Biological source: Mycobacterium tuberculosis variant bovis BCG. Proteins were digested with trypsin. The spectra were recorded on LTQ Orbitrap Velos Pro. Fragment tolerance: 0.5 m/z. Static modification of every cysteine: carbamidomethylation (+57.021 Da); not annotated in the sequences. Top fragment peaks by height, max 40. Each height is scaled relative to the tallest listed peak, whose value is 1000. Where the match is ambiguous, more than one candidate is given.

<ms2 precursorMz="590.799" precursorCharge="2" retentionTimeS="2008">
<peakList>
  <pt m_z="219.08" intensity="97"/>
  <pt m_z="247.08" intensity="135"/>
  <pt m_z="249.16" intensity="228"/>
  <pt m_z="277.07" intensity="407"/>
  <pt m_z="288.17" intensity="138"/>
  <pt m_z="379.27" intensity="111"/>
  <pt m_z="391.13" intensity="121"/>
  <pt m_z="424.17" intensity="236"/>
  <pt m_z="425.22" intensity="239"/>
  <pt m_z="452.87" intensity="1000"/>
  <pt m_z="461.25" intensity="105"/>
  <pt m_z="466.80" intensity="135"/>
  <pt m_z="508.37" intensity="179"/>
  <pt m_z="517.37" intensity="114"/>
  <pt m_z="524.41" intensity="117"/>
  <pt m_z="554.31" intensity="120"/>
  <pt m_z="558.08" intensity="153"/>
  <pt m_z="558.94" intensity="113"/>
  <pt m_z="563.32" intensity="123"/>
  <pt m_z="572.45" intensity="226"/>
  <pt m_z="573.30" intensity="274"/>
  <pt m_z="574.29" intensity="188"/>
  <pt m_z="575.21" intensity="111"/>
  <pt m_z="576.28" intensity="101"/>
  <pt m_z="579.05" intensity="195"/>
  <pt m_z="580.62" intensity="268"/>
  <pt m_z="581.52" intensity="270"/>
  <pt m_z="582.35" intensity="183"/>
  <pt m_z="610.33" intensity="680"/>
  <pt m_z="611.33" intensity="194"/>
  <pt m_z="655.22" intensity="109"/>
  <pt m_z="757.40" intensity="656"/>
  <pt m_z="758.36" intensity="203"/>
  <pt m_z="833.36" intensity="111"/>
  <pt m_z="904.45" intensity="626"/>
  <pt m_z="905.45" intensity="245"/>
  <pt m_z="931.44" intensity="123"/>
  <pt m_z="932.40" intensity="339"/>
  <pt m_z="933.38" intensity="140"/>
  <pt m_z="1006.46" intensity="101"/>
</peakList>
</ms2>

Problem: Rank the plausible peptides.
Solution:
1. FEFFGQHLR, 0.99

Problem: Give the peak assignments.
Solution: [(288.17, "y2+"), (425.22, "y3+"), (610.33, "y5+"), (757.40, "y6+"), (379.27, "y6++"), (904.45, "y7+"), (452.87, "y7++"), (517.37, "y8++"), (277.07, "b2+"), (424.17, "b3+"), (1006.46, "b8+"), (249.16, "a2+"), (611.33, "y5+ M+1"), (758.36, "y6+ M+1"), (905.45, "y7+ M+1")]

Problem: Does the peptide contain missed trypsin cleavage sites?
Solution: No missed sites.

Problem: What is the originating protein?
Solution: Carboxymethylenebutenolidase (clcD, A0A2I7W8B8), residues 222 to 230; number of other genes with the same peptide: 3.